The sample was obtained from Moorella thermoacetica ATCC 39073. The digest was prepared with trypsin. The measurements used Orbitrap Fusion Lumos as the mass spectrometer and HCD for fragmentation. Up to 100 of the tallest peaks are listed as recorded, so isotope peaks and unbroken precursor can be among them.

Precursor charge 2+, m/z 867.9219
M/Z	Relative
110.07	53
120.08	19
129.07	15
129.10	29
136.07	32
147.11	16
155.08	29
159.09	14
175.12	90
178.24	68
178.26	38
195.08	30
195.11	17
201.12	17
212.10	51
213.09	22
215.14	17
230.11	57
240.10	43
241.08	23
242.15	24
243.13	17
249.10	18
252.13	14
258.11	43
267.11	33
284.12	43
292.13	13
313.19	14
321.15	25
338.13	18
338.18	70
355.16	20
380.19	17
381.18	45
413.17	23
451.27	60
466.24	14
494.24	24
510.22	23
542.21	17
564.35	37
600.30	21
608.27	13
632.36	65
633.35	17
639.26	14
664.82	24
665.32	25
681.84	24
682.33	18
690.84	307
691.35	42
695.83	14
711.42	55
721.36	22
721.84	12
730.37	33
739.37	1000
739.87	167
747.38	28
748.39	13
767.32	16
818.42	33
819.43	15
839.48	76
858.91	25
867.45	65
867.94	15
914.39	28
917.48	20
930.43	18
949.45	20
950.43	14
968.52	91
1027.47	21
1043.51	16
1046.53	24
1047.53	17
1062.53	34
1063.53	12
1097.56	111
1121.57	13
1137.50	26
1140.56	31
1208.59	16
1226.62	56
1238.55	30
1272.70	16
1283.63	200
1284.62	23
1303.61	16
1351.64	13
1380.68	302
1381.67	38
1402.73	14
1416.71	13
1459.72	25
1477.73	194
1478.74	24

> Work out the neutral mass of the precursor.
The calculation (m/z − 1.00728) × 2 returns 1733.829 Da.

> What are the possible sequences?
QEPPGEEEQFLIYR - confident, 99%

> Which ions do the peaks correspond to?
- 739.37: y12^2
- 690.84: y11^2
- 1380.68: y11
- 1283.63: y10
- 1477.73: y12
- 739.87: y12^2 M+1
- 1097.56: y8
- 968.52: y7
- 175.12: y1
- 839.48: y6
- 338.18: y2
- 451.27: y3
- 230.11: a2
- 711.42: y5
- 381.18: int. EPPG
- 258.11: b2
- 284.12: int. PGE
- 240.10: b2-H2O
- 564.35: y4
- 730.37: y12-H2O^2
- 136.07: Y immonium
- 155.08: int. PG
- 321.15: y2-NH3
- 1459.72: y12-H2O
- 858.91: prec-H2O^2
- 1478.74: y12 M+1
- 681.84: y11-H2O^2
- 1284.62: y10 M+1
- 413.17: int. PGEE
- 241.08: b2-NH3
- 510.22: int. PPGEE
- 355.16: b3
- 120.08: F immonium
- 682.33: y11-NH3^2
- 338.13: b3-NH3
- 542.21: int. PGEEE
- 1208.59: y9-H2O
- 767.32: b7
- 639.26: int. PPGEEE
- 252.13: int. PPG

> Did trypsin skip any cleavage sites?
There are none.

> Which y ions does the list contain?
y1, y2, y3, y4, y5, y6, y7, y8, y10, y11 and y12.

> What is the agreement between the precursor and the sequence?
Error +1.8 ppm vs. calculated m/z 867.9203.